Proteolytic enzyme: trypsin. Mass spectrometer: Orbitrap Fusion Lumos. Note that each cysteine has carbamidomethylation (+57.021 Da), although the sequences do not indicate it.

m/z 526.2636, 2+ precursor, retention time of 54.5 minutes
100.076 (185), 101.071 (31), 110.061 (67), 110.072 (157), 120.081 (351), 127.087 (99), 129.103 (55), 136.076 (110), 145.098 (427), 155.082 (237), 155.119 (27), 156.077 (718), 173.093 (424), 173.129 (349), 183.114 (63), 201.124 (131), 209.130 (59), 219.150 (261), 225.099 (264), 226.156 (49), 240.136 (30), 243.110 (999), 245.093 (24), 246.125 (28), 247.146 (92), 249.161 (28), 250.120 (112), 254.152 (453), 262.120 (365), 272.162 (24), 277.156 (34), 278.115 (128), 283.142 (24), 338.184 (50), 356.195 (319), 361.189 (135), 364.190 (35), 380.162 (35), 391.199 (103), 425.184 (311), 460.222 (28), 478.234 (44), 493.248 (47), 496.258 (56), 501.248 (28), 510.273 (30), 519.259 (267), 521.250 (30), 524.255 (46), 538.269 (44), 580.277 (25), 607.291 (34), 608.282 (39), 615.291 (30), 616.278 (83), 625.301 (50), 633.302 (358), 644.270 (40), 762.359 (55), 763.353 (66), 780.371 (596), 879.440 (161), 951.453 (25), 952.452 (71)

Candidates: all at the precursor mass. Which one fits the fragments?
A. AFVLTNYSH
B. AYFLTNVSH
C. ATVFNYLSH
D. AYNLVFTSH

The answer is C.

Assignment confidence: 99%
Peak labels: H immonium 110.072 | F immonium 120.081 | Y immonium 136.076 | a2 145.098 | b2-H2O 155.082 | y1 156.077 | b2 173.093 | int(TV-CO) 173.129 | int(TV-H2O) 183.114 | int(TV) 201.124 | int(VF-CO) 219.150 | y2-H2O 225.099 | y2 243.110 | int(VF) 247.146 | int(YL-CO) 249.161 | int(NY-CO) 250.120 | b3-H2O 254.152 | int(FN) 262.120 | b3 272.162 | int(YL) 277.156 | int(NY) 278.115 | y3-H2O 338.184 | y3 356.195 | int(VFN) 361.189 | int(YLS) 364.190 | int(NYL) 391.199 | int(FNY) 425.184 | int(NYLS) 478.234 | y4-H2O 501.248 | y4 519.259 | int(VFNY) 524.255 | int(FNYL) 538.269 | y5-H2O 615.291 | y5-NH3 616.278 | y5 633.302 | y6-H2O 762.359 | y6 780.371 | y7 879.440